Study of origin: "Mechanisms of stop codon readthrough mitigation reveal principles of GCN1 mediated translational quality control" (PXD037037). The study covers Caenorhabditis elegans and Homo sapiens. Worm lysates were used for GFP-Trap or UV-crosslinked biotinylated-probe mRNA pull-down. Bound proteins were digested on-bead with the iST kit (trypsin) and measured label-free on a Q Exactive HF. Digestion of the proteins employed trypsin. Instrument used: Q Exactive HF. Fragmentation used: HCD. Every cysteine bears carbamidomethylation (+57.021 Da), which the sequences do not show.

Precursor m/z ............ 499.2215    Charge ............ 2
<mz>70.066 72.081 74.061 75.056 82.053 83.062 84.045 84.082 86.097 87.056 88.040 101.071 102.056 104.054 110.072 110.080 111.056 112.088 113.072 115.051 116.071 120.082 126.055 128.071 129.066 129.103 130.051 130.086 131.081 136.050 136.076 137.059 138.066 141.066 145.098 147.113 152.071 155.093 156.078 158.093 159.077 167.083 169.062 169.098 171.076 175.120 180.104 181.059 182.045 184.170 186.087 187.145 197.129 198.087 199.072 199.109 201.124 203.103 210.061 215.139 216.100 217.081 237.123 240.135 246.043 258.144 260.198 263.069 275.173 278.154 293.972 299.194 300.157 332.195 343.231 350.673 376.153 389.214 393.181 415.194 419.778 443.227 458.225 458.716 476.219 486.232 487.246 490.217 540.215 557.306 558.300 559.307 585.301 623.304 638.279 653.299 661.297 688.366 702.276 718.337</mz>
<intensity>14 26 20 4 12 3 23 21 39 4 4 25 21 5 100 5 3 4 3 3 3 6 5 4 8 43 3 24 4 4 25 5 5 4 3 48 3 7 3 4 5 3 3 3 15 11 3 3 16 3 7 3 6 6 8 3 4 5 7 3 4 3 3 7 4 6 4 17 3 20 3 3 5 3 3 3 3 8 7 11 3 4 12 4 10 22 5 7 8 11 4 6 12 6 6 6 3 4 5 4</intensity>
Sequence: QSEIM[+15.9949]DMK (confidence 0.99)
Intensity explained: 38% | Backbone bonds with an ion: 6 of 7 | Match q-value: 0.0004 | Protein match: Charged multivesicular body protein 2a (vps-2, Q9U2F6) | Position in protein: 132-139 | Species: Caenorhabditis elegans
Fragment annotation: Imm-E-18 at 84.045; Imm-K-17 at 84.082; Imm-L/I at 86.097; Imm-D at 88.040; a1 at 101.071; Imm-E at 102.056; Imm-M at 104.054; y1-18 at 129.103; y1-17 at 130.086; y1 at 147.113; b2-18 at 198.087; b2-17 at 199.072; b2 at 216.100; y2 at 278.154; y3-17 at 376.153; y3 at 393.181; b4 at 458.225; y4-64 at 476.219; parent-18^2+ at 490.217; y4 at 540.215; y5 at 653.299; b6-18 at 702.276